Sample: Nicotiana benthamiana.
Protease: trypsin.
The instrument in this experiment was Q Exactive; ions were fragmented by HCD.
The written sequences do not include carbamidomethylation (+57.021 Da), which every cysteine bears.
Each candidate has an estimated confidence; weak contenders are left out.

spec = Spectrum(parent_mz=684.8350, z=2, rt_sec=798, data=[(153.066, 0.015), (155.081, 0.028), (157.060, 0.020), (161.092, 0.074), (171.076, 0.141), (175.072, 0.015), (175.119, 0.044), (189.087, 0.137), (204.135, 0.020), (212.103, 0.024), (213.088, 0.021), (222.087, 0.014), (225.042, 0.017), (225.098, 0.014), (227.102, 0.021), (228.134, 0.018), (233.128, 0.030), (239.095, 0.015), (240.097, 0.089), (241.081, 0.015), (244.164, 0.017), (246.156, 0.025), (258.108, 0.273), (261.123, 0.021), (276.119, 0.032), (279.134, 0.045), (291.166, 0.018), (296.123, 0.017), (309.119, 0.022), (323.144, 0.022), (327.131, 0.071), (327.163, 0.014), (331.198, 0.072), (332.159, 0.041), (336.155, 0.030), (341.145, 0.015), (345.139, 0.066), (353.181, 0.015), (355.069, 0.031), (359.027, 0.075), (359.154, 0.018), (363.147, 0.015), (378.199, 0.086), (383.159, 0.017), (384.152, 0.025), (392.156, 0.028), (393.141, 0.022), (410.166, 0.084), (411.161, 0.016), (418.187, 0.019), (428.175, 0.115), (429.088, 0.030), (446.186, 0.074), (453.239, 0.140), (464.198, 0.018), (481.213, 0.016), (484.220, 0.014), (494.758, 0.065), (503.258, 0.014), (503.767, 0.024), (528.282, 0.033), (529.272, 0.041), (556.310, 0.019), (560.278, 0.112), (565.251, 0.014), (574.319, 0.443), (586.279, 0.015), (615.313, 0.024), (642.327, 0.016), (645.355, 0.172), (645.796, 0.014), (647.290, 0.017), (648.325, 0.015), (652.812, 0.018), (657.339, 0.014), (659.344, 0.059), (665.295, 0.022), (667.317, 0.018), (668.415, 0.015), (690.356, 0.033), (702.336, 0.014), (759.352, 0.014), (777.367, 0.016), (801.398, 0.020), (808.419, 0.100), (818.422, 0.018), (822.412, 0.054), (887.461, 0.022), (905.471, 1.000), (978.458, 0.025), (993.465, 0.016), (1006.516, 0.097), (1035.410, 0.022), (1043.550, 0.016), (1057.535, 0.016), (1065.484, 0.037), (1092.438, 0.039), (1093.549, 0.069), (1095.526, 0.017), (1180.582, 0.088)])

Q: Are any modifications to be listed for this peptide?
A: No, none.

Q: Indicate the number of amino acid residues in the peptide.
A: Residues: 14.

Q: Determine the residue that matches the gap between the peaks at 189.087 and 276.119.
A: Subtraction gives 87.032, which matches the residue mass of serine (S) (87.032).

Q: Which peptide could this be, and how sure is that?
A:
#1 STSSTPYAPVSSGK	very high

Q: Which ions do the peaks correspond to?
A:
905.471	y9
574.319	y6
258.108	b3-H2O
645.355	y7
171.076	b2-H2O
453.239	y9++
189.087	b2
808.419	y8
1006.516	y10
1180.582	y12
378.199	y4
446.186	b5-H2O
161.092	a2
1093.549	y11
345.139	b4-H2O
494.758	y10-H2O++
332.159	int(PYA)
528.282	int(PYAPV)
276.119	b3
233.128	int(PY-CO)
615.313	int(PYAPVS)
503.767	y10++
887.461	y9-H2O
261.123	int(PY)
204.135	y2
157.060	int(SS-H2O)
556.310	y6-H2O
464.198	b5
291.166	y3
175.072	int(SS)
363.147	b4

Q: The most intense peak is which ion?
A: The ion y9 accounts for m/z 905.471: the last 9 residues (PYAPVSSGK), charge 1+.